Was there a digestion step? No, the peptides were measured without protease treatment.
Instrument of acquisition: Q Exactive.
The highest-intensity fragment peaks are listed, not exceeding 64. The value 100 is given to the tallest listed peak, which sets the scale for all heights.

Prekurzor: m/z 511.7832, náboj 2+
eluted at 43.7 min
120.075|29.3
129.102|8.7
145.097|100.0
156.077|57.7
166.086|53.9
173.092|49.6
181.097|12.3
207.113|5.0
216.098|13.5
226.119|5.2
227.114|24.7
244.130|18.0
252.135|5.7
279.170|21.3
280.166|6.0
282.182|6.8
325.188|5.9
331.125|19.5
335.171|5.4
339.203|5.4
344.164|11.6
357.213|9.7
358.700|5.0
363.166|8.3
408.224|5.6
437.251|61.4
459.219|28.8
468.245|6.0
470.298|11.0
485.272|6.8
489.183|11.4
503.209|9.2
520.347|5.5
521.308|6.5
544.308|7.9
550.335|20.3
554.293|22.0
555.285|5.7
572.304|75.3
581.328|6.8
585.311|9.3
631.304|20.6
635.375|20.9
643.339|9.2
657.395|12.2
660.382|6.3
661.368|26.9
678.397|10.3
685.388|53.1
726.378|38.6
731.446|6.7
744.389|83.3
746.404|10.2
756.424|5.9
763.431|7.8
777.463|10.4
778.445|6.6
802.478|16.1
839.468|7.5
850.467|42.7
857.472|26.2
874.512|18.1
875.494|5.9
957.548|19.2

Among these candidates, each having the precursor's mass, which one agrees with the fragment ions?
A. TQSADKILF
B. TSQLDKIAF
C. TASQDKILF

Choose C, TASQDKILF. How many b and y ions does each candidate match? 8 for A, 2 for B and 11 for C.

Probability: 99%
Assignments:
145.097 → a2
166.086 → y1
173.092 → b2
279.170 → y2
331.125 → int. SQD
357.213 → int. DKI
459.219 → int. SQDK
470.298 → int. DKIL
485.272 → int. QDKI
503.209 → b5
520.347 → y4
631.304 → b6
635.375 → y5
726.378 → b7-H2O
744.389 → b7
746.404 → y6-NH3
763.431 → y6
839.468 → b8-H2O
850.467 → y7
857.472 → b8